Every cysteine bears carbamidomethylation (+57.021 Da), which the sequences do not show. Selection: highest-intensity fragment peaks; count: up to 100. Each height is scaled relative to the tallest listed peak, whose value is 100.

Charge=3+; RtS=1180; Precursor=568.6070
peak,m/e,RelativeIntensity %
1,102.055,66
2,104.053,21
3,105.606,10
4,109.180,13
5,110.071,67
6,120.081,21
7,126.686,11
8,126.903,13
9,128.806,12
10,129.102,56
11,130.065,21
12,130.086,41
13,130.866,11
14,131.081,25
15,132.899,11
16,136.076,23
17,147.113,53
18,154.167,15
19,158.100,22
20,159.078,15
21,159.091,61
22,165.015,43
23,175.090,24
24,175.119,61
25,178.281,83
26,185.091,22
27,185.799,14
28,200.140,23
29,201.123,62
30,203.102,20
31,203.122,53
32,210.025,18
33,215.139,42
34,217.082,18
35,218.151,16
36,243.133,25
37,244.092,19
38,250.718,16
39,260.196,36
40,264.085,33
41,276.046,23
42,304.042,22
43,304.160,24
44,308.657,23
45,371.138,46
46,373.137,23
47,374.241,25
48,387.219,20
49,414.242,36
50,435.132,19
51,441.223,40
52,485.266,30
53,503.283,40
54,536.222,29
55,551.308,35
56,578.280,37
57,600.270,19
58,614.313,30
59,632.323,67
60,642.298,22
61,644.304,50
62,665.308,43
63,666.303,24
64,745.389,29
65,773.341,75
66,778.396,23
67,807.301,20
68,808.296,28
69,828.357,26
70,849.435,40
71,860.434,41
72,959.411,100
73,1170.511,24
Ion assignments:
- y1 +K, 147.113
- y2 +I, 260.196
- y3 +N, 374.241
- y4 +E, 503.283
- y5 +E, 632.323
- y7 +DL, 860.434
- b3 +MVR, 387.219
- b5 +PC, 644.304
- b6 +E, 773.341
- b8 +AD, 959.411
- y1-H2O, 129.102
- y1-NH3, 130.086
- y4-H2O, 485.266
- y5-H2O, 614.313
- a2, 203.122
- internal-EEN, 373.137
- E immonium, 102.055
- M immonium, 104.053
Matches:
1. MVRPCEADLEENIK [99%]
Mods: only the fixed ones
Matched intensity: 35%
Cleavages seen: 10 of 13
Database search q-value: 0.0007
Species: Homo sapiens
Measured neutral mass: 1702.799 Da
Specificity: one end was not made by the enzyme
Order not fixed by the main ion series: M1-R3, P4-C5

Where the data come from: Material from Homo sapiens was analysed. Conditions of this sample: material: conditioned medium; strain: follower subpopulation. Digestion: trypsin. Instrument: Thermo Orbitrap Fusion Lumos Tribrid, HCD.